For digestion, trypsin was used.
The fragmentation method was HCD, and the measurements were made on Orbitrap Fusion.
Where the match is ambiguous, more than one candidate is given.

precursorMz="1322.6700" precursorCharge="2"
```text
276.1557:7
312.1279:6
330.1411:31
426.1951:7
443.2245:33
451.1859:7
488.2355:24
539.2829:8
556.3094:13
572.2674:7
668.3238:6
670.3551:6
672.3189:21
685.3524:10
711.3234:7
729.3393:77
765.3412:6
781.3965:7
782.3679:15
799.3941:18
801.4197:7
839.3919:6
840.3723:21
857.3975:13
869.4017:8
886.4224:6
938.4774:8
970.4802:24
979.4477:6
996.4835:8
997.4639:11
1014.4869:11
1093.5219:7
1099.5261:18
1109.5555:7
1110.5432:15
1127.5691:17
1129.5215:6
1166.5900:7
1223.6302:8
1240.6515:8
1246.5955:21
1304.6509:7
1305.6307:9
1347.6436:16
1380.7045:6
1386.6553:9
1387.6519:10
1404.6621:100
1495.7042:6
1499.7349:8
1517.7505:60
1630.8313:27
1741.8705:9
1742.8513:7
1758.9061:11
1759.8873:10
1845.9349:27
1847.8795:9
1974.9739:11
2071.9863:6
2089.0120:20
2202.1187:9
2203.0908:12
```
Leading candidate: NSQLLNESQIIGTFELQGPSPDEK
How sure: confident, 99%
Calculated mass: 2643.3028 Da | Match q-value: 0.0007 | Measured neutral mass: 2643.325 Da | Cleavage: one end was not made by the enzyme | Stretches of unproven order: N1-Q3, P19-S20, P21-D22, E23-K24
Interpreted peaks:
```text
276.1557:7 <y2>
312.1279:6 <b3-H2O>
330.1411:31 <b3>
426.1951:7 <b4-NH3>
443.2245:33 <b4>
451.1859:7 <?>
488.2355:24 <y4>
539.2829:8 <b5-NH3>
556.3094:13 <b5>
572.2674:7 <?>
668.3238:6 <?>
670.3551:6 <b6>
672.3189:21 <y6>
685.3524:10 <?>
711.3234:7 <?>
729.3393:77 <y7>
765.3412:6 <?>
781.3965:7 <?>
782.3679:15 <b7-NH3>
799.3941:18 <b7>
801.4197:7 <?>
839.3919:6 <y8-H2O>
840.3723:21 <y8-NH3>
857.3975:13 <y8>
869.4017:8 <b8-NH3>
886.4224:6 <b8>
938.4774:8 <?>
970.4802:24 <y9>
979.4477:6 <?>
996.4835:8 <b9-H2O>
997.4639:11 <b9-NH3>
1014.4869:11 <b9>
1093.5219:7 <?>
1099.5261:18 <y10>
1109.5555:7 <b10-H2O>
1110.5432:15 <b10-NH3>
1127.5691:17 <b10>
1129.5215:6 <?>
1166.5900:7 <?>
1223.6302:8 <b11-NH3>
1240.6515:8 <b11>
1246.5955:21 <y11>
1304.6509:7 <?>
1305.6307:9 <?>
1347.6436:16 <y12>
1380.7045:6 <b13-H2O>
1386.6553:9 <y13-H2O>
1387.6519:10 <y13-H2O iso1>
1404.6621:100 <y13>
1495.7042:6 <?>
1499.7349:8 <y14-H2O>
1517.7505:60 <y14>
1630.8313:27 <y15>
1741.8705:9 <y16-NH3>
1742.8513:7 <?>
1758.9061:11 <y16>
1759.8873:10 <?>
1845.9349:27 <y17>
1847.8795:9 <?>
1974.9739:11 <y18>
2071.9863:6 <y19-NH3>
2089.0120:20 <y19>
2202.1187:9 <?>
2203.0908:12 <?>
```